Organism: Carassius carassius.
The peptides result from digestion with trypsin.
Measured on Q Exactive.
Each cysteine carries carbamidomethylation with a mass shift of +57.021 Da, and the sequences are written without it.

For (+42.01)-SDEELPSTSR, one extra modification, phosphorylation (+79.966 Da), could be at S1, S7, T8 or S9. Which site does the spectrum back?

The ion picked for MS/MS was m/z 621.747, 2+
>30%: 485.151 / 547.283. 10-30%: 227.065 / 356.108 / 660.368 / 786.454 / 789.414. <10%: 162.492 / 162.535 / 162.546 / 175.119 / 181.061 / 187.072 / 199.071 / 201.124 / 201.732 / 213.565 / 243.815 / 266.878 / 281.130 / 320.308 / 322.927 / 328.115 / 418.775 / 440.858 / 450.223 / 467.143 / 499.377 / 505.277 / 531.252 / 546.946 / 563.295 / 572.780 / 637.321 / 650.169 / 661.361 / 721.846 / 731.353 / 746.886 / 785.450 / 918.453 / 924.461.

(+42.01)-S(+79.97)DEELPSTSR, with S1 as the site. y5 at 547.283, y6 at 660.368 and y7 at 789.414 can be explained by S1 but not by S7. There is a fit between y5 at 547.283, y6 at 660.368 and y7 at 789.414 and S1, and none between y5 at 547.283, y6 at 660.368 and y7 at 789.414 and T8. A fit to y5 at 547.283, y6 at 660.368 and y7 at 789.414 is obtained with S1 and not with S9.

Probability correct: 0.99
Fragment ions: [(175.119, "y1"), (547.283, "y5"), (660.368, "y6"), (789.414, "y7"), (918.453, "y8"), (227.065, "b2-H3PO4"), (356.108, "b3-H3PO4"), (485.151, "b4-H3PO4")]